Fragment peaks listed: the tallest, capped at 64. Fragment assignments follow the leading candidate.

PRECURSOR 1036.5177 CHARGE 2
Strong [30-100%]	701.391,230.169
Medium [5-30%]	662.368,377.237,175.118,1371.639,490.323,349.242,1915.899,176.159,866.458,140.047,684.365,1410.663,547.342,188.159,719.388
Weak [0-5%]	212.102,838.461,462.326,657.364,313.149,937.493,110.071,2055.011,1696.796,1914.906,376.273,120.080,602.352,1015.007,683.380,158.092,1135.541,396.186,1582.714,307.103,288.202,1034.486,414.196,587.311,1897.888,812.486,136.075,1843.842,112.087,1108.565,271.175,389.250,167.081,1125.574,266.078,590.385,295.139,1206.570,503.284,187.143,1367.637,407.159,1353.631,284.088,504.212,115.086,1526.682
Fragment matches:
- y(1), 175.118
- y(2), 288.202
- y(3), 389.250
- y(6), 701.391
- y(9), 1034.486
- y(10), 1135.541
- y(11), 1206.570
- y(12), 1353.631
- y(13), 1410.663
- b(1), 377.237
- b(2), 490.323
- b(3), 547.342
- b(4), 662.368
- b(5), 719.388
- b(6), 866.458
- b(7), 937.493
- b(9), 1125.574
- b(11), 1371.639
- y(1)-NH3, 158.092
- y(2)-NH3, 271.175
- y(5)-NH3, 587.311
- y(6)-H2O, 683.380
- y(6)-NH3, 684.365
- a(1), 349.242
- a(2), 462.326
- a(6), 838.461
- int. PN, 212.102
- int. PNT-H2O, 295.139
- int. PNT, 313.149
- int. PNTT, 414.196
- R-NH3 immonium, 112.087
- F immonium, 120.080
- tag ion, 230.169
Sequence: [TMT6plex]-FLGDGFATSMDPNTTLR (very high, 99%)
Chemical formula: C88[13C]4H143N22[15N]O29S; Monoisotopic mass: 2071.0247 Da; Precursor mass error: -1.9 ppm; Matched intensity: 79%; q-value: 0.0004; Source protein: Cytochrome P450 (NEMVEDRAFT_v1g194035, A7SVN6); Protein positions: 102-118; Observed mass: 2071.021 Da; Order not fixed by the main ion series: M10-D11, P12-T14

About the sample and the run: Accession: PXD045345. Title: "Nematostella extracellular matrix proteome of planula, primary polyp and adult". Sample organism: Nematostella vectensis. Sample details: material: decellularized mesoglea (extracellular matrix). Protease: trypsin. Instrument for these spectra: Q Exactive.